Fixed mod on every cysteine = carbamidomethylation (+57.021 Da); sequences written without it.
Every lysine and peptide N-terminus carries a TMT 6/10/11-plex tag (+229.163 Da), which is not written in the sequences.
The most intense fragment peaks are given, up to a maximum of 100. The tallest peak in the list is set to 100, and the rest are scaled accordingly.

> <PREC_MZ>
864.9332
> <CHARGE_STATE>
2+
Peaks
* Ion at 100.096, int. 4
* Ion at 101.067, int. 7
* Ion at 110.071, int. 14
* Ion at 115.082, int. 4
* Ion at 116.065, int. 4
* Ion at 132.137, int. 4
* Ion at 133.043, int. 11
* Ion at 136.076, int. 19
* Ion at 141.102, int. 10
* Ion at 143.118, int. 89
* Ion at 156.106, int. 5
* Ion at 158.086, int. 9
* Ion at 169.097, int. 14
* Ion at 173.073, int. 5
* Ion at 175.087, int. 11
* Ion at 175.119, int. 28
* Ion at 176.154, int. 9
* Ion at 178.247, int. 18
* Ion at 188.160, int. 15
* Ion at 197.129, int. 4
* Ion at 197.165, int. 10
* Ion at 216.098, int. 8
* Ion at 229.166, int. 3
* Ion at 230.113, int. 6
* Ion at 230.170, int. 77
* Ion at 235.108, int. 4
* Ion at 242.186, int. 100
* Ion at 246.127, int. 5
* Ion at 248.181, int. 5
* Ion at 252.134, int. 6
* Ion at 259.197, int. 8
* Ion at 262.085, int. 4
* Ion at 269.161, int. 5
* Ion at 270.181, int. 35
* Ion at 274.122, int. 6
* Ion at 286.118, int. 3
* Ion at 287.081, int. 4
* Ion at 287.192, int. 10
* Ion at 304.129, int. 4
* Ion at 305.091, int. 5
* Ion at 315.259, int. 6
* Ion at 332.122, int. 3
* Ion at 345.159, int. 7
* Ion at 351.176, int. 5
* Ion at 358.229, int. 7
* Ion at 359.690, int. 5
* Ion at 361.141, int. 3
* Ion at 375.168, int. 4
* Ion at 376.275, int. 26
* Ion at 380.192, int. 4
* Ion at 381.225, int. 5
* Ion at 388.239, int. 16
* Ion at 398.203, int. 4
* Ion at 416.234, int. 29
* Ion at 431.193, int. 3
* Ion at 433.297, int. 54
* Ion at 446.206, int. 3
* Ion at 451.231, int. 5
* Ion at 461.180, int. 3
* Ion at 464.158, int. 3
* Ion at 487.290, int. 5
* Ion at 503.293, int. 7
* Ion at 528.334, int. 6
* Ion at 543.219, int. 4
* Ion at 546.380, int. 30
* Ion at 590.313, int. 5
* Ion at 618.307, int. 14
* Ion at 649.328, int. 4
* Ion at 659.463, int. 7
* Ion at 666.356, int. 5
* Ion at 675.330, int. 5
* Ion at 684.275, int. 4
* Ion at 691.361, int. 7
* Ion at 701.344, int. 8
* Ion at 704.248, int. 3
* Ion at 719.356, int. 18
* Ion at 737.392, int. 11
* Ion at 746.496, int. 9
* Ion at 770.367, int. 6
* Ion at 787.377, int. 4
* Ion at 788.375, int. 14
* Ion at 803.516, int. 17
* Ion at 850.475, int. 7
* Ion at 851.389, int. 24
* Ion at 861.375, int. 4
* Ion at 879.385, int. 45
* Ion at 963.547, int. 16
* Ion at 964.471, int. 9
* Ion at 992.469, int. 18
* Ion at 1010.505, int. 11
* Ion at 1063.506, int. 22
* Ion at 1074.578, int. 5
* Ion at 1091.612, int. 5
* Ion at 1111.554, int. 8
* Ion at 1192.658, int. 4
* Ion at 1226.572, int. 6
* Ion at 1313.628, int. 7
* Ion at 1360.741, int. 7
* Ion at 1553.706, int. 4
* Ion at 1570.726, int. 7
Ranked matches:
1) GEW[Oxidation]TCIAYSQLR - 0.90
PTMs: oxidation on W3; Monoisotopic mass: 1727.8504 Da; Precursor error: +0.8 ppm; Share of listed intensity explained: 38%; Backbone bonds with an ion: 9 of 11; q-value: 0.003; Protein match: Fibronectin (FN1, P02751); Residues: 504-515; Protein's organism: Homo sapiens
Marked peaks: y1 at 175.119 | y4 at 503.293 | y5 at 666.356 | y6 at 737.392 | y7 at 850.475 | y8 at 1010.505 | y9 at 1111.554 | b1 at 287.192 | b2 at 416.234 | b3 at 618.307 | b4 at 719.356 | b5 at 879.385 | b6 at 992.469 | b7 at 1063.506 | b8 at 1226.572 | y5-NH3 at 649.328 | b4-H2O at 701.344 | b5-H2O at 861.375 | a1 at 259.197 | a2 at 388.239 | a3 at 590.313 | a4 at 691.361 | a5 at 851.389 | a6 at 964.471 | internal CIA at 345.159 | internal TCI at 375.168 | internal TCIA at 446.206 | internal W[Oxidation]TC at 464.158 | Imm-C(cam) at 133.043 | Imm-Y at 136.076 | intact tag at 230.170

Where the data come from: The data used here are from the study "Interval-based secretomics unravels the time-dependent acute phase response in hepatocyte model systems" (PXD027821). Sample origin: Homo sapiens. The study measures time-resolved protein secretion of the hepatocyte cell lines HepG2 and HepaRG after acute-phase stimulation with IL1b or IL6, using short serum-free collection windows over several days. It also tests ADAM and matrix metalloprotease inhibitors, such as TAPI-0, for their effect on cell surface shedding. Samples were multiplexed with TMT labels. Recorded for this sample: material: secretome (cell culture supernatant). Digested with trypsin. Instrument = Q Exactive.